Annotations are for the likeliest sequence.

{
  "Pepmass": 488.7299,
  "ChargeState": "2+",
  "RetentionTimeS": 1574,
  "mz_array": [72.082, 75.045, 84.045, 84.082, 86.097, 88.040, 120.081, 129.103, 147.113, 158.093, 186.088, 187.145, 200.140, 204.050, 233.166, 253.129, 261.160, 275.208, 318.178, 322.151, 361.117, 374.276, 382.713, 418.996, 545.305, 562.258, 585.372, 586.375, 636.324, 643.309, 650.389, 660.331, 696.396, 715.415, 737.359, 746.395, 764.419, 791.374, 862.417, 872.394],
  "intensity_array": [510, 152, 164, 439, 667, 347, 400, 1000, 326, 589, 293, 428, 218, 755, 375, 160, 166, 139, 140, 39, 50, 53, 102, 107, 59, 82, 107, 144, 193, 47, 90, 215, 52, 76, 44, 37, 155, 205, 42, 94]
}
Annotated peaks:
84.082	imm. K-NH3
86.097	imm. L/I
88.040	imm. D
129.103	y1-H2O
147.113	y1
158.093	a2
186.088	b2
318.178	y3
361.117	internal-MDN
545.305	y5
643.309	y6-NH3
660.331	y6
791.374	y7
862.417	y8
Peptide call: NAMDNLNGK - 99%
PTMs: none | Intensity explained: 48% | Cleavages seen: 6 of 8 | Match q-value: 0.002 | Protein match: Polyadenylate-binding protein (PF3D7_1224300, Q8I5H4) | Organism: Plasmodium falciparum | Residues the ladder does not order: N5-L6, N7-G8

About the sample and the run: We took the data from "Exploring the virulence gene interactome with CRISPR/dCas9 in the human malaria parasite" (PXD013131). The sample originates from Plasmodium falciparum 3D7. Recorded for this sample: strain: 3D7. Proteolysis was carried out with trypsin. The mass spectrometer used was Q Exactive HF-X, with HCD as the fragmentation method.